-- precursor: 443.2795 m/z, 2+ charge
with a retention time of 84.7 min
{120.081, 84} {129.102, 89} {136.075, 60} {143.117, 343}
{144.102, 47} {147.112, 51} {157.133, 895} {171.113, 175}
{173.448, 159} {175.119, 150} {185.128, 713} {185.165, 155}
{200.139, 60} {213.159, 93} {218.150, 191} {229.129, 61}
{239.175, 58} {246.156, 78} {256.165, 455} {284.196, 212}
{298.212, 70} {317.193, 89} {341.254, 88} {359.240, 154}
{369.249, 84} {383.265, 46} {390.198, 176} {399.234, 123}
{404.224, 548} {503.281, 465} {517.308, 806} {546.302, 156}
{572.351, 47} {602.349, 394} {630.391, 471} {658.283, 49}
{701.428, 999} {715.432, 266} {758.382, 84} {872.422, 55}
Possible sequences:
  ALALLSAAR	99%
PTMs: none; Molecular formula: C39H72N12O11; Calculated monoisotopic mass: 884.5444 Da; Explained intensity: 59%; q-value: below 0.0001
Annotation:
157.133,a_2
175.119,y_1
185.128,b_2
229.129,y_2-17
246.156,y_2
256.165,b_3
298.212,internal-LAL
317.193,y_3
341.254,a_4
369.249,b_4
404.224,y_4
517.308,y_5
630.391,y_6
701.428,y_7
Probably co-isolated: GLLVIGDAK (2+), giving y_1 147.112, b_2 171.113, y_2 218.150, b_3 284.196, b_4 383.265, y_4 390.198, y_5 503.281, y_6 602.349, y_7 715.432

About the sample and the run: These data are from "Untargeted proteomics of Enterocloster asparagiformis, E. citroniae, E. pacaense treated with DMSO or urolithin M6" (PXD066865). Conditions of this sample: material: cell lysate; treatment: vehicle (DMSO); time: 4 h. Proteins were subjected to digestion with trypsin. MS instrument: Orbitrap Fusion.